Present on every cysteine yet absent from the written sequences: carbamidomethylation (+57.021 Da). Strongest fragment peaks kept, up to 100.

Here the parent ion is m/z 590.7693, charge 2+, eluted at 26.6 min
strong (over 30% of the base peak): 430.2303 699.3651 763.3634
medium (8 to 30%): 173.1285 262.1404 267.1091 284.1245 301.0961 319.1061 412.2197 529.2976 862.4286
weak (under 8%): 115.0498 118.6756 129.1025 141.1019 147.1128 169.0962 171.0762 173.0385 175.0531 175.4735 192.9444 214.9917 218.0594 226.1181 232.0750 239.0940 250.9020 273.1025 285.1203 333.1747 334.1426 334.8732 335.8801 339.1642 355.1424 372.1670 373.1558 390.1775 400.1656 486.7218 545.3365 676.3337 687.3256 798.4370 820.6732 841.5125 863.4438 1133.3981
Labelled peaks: y1-H2O 129.10; internal PA-CO 141.10; y1 147.11; internal PA 169.10; b2 218.06; y2 262.14; internal PAD 284.12; b3-H2O 301.10; b3 319.11; y3 333.17; internal VSM(+15.99) 334.14; b4-H2O 400.17; y4-H2O 412.22; y4 430.23; y5 529.30; y6 676.33; y7-CH4SO 699.37; y7 763.36; y8-CH4SO 798.44; y8 862.43
Call: GCTVSM(+15.99)VPADK - 99%
Chemical formula: C47H81N13O18S2
Calculated monoisotopic mass: 1179.5264 Da
Precursor error: -2.0 ppm
Bond coverage: 9 of 10
Source protein: N-acetylgalactosamine kinase (GALK2, Q01415)
Residues: 406-416

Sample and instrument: The sample under study is from Homo sapiens. MS/MS fragmentation: HCD.